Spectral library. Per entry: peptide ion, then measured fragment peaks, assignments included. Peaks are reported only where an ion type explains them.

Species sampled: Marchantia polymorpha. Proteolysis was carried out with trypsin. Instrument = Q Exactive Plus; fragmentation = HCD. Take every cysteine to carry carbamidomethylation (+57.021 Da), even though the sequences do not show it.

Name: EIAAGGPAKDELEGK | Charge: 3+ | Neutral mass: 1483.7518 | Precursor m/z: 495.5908
102.055 (77) a1
115.087 (210) AA-CO internal
129.066 (140) AG internal
129.102 (256) y1-H2O
130.086 (56) y1-NH3
143.081 (111) AA internal
147.112 (87) y1
155.081 (32) GP internal
186.087 (27) AGG internal
186.123 (82) y2-H2O
204.134 (456) y2
212.102 (53) GGP internal
215.138 (550) a2
225.122 (98) b2-H2O
243.133 (85) b2
257.124 (29) AAGG internal
283.139 (42) AGGP internal
296.159 (311) b3-H2O
297.192 (24) PAK internal
315.165 (66) y3-H2O
333.175 (67) y3
367.195 (29) b4-H2O
446.261 (56) y4
484.754 (28) y9-H2O^2
493.759 (246) y9^2
522.271 (229) y10^2
541.779 (54) y11-H2O^2
550.781 (1000) y11^2
575.302 (64) y5
586.299 (604) y12^2
612.815 (30) y13-H2O^2
621.818 (761) y13^2
690.329 (140) y6
818.422 (116) y7
889.460 (54) y8
910.452 (31) b10
986.508 (58) y9
1039.507 (75) b11
1100.555 (47) y11
Assignment confidence: 0.99

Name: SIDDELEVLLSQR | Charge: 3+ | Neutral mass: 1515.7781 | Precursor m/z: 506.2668
102.055 (189) immonium E
173.128 (656) a2
175.118 (170) y1
185.164 (72) VL-CO internal
199.180 (82) LL-CO internal
201.122 (174) b2
203.066 (29) DD-CO internal
213.159 (51) VL internal
215.138 (33) EL-CO internal
216.097 (43) SQ internal
227.174 (33) LL internal
229.118 (24) ID internal
231.060 (111) DD internal
243.132 (85) EL internal
245.076 (67) DE internal
252.149 (36) y4^2
286.150 (48) y2-NH3
303.176 (74) y2
342.091 (26) DDE-H2O internal
342.201 (25) LEV internal
358.159 (54) DEL internal
360.102 (239) DDE internal
372.175 (27) ELE internal
373.181 (70) y3-NH3
390.208 (758) y3
413.165 (23) b4-H2O
431.176 (42) b4
473.187 (136) IDDE internal
485.282 (39) y4-H2O
486.264 (29) y4-NH3
487.202 (33) DELE internal
503.292 (1000) y4
532.222 (26) a5
542.208 (157) b5-H2O
560.218 (111) b5
616.375 (629) y5
645.303 (24) a6
655.291 (90) b6-H2O
673.302 (59) b6
715.442 (289) y6
784.333 (115) b7-H2O
802.344 (93) b7
826.469 (28) y7-H2O
844.487 (170) y7
883.395 (37) b8-H2O
901.412 (40) b8
957.561 (35) y8
Assignment confidence: 0.99